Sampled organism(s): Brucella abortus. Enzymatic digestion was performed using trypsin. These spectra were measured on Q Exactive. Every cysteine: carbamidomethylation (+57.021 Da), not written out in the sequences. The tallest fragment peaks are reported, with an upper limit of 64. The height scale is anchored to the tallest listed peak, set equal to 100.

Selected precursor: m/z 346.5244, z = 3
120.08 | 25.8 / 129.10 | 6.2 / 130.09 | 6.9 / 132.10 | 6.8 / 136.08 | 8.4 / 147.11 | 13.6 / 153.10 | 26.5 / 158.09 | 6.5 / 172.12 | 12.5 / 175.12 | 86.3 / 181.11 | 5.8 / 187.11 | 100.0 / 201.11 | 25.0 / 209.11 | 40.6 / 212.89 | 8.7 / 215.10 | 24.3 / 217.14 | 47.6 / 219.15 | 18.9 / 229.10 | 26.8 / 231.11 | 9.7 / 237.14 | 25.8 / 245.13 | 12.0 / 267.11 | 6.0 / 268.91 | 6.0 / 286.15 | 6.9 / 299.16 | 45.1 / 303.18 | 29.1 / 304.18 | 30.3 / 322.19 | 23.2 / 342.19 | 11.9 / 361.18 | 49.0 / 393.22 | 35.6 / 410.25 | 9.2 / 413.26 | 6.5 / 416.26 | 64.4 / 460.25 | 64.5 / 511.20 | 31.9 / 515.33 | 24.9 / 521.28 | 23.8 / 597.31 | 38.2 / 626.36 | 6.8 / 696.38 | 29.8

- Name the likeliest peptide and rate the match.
  PMIVHVADR
P(correct): 99%

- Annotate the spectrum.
  158.09: y1-NH3, 175.12: y1, 201.11: a2, 229.10: b2, 299.16: y5++, 342.19: b3, 361.18: y3, 460.25: y4, 597.31: y5, 696.38: y6